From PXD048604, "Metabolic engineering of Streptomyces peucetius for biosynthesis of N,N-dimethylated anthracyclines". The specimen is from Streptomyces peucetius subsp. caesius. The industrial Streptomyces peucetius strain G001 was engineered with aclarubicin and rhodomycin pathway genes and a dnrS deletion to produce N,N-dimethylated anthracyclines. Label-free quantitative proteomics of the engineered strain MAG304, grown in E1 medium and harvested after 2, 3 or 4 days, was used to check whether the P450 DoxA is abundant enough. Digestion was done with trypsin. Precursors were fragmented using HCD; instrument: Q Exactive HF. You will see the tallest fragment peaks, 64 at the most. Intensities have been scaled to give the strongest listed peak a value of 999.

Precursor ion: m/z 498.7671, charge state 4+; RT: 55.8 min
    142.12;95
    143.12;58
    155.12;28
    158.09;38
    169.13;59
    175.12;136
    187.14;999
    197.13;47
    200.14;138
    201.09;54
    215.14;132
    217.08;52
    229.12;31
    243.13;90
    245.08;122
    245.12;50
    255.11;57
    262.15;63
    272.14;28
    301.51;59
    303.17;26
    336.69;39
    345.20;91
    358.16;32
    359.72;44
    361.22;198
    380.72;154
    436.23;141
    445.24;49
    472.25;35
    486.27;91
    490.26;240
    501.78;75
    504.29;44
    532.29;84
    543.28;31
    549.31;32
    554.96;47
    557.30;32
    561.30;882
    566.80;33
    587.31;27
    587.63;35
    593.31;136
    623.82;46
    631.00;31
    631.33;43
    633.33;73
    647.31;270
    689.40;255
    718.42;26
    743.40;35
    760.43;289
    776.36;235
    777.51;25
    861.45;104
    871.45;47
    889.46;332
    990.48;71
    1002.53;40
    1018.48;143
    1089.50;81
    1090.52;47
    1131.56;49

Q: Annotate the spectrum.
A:
  158.09 y1-NH3+
  175.12 y1+
  187.14 a2+
  197.13 b2-H2O+
  200.14 int(AK)
  201.09 int(EA)
  215.14 b2+
  217.08 int(DE-CO)
  229.12 int(ID)
  243.13 int(EL)
  245.08 int(DE)
  245.12 y2-NH3+
  262.15 y2+
  272.14 int(DR)
  336.69 y6-NH3++
  345.20 y6++
  358.16 int(LDE)
  361.22 y3+
  380.72 y7++
  436.23 y8-H2O++
  445.24 y8++
  472.25 y4-H2O+
  486.27 b4+
  490.26 y4+
  501.78 y9++
  532.29 int(IDRF)
  543.28 y5-H2O+
  554.96 y14+++
  557.30 y10-H2O++
  561.30 y5+
  593.31 y15+++
  623.82 y11++
  631.00 y16+++
  631.33 y16+++ M+1
  633.33 b5+
  689.40 y6+
  743.40 y7-NH3+
  760.43 y7+
  861.45 b7+
  871.45 y8-H2O+
  889.46 y8+
  990.48 b8+

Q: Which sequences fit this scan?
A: TIDRFLDELEAKAEVSR
Probability correct: 0.99

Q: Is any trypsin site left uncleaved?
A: After R4 and K12; 2 in total.

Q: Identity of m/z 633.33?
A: Peak at m/z 633.33, assigned b5+: the first 5 residues (TIDRF), charge 1+.

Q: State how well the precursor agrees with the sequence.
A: Computed m/z 498.7654, giving +3.5 ppm error.